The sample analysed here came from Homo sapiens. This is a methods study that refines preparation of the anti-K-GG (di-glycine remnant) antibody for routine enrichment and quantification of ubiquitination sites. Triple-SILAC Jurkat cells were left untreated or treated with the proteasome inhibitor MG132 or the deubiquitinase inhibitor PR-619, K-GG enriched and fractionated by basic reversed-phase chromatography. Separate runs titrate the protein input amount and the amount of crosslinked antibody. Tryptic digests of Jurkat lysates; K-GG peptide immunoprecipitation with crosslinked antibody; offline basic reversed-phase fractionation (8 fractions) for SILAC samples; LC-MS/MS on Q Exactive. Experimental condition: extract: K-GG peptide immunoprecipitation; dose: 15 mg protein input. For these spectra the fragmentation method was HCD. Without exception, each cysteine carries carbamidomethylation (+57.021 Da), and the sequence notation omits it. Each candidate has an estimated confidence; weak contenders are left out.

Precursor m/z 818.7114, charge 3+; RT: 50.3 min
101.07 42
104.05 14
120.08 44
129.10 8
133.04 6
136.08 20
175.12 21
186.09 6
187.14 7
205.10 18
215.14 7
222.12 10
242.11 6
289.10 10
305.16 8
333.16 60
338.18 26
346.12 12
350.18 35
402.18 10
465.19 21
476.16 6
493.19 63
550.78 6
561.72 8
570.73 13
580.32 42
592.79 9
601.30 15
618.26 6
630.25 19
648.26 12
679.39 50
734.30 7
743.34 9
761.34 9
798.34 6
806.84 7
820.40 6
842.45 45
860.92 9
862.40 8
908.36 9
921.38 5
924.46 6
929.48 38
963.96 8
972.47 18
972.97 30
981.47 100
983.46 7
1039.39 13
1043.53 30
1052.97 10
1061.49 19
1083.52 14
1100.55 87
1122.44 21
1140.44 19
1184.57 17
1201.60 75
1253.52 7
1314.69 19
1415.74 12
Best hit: FGQCPGSSSMTLTGN(+0.98)SYVKYRL
Est. probability: 0.90
Modified residues: deamidation on N15 | Chemical formula: C106H164N28O35S2 | Monoisotopic mass: 2453.1355 Da | Intensity explained: 68% | Species: Homo sapiens | Precursor neutral mass: 2453.112 Da
Identified fragments:
y8: 1043.53
y9: 1100.55
y9^2: 550.78
y10: 1201.60
y10^2: 601.30
y11: 1314.69
y12: 1415.74
y15^2: 860.92
y18^2: 981.47
y19^2: 1061.49
b2: 205.10
b3: 333.16
b4: 493.19
b7: 734.30
b9: 908.36
b10: 1039.39
b11: 1140.44
b12: 1253.52
y9-17: 1083.52
y10-17: 1184.57
y10-17^2: 592.79
y17-17^2: 924.46
y18-18^2: 972.47
y18-17^2: 972.97
y19-17^2: 1052.97
b4-17: 476.16
b11-18: 1122.44
a3: 305.16
a4: 465.19
GQ internal: 186.09
TL-28 internal: 187.14
TL internal: 215.14
PGS internal: 242.11
QC internal: 289.10
imm. Q: 101.07
imm. M: 104.05
imm. F: 120.08
imm. C(cam): 133.04
imm. Y: 136.08